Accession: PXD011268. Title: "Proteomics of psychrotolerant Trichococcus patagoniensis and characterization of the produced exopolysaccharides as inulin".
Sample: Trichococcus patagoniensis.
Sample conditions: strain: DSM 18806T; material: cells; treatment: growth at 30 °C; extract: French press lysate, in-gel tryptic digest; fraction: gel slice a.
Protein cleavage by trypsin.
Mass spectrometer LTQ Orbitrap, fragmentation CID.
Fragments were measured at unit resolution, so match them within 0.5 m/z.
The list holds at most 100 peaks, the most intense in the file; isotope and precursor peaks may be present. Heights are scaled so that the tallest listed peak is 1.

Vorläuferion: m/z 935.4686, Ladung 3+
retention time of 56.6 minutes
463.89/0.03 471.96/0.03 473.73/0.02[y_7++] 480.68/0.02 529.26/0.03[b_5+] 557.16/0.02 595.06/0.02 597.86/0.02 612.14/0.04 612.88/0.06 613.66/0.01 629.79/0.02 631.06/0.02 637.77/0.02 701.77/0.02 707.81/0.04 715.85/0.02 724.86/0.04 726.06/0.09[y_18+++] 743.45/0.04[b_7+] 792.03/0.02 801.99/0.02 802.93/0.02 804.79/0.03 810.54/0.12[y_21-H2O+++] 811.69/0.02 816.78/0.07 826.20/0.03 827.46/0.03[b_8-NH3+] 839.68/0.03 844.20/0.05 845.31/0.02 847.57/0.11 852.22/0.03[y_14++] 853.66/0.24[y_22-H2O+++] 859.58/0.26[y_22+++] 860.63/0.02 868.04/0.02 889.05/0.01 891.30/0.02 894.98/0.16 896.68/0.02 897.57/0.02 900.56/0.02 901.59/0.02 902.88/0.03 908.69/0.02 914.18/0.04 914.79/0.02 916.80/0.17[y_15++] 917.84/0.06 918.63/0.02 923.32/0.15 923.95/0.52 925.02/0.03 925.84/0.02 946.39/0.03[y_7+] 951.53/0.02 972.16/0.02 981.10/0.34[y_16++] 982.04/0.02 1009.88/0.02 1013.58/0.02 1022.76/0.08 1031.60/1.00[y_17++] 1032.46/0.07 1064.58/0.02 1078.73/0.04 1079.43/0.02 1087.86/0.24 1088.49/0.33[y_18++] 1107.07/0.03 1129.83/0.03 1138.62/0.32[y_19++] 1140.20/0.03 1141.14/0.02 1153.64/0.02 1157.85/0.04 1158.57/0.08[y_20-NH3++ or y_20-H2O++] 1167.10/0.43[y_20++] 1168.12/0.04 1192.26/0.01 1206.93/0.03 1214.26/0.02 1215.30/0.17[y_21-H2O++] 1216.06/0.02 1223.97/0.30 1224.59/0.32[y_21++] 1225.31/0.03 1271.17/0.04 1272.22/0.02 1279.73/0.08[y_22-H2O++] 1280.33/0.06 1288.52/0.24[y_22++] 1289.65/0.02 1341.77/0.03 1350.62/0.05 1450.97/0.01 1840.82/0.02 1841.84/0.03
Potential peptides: {"DLENGTLTEETAQEIVDHFVM(+15.99)KLR": "99%"}
Mods: oxidation on M21
Formula: C120H194N32O43S
Explained intensity: 55%
Bond coverage: 10 of 23
Protein match: Formate acetyltransferase (C8U37_10827, A0A2T5IKY9)
Residues: 279-302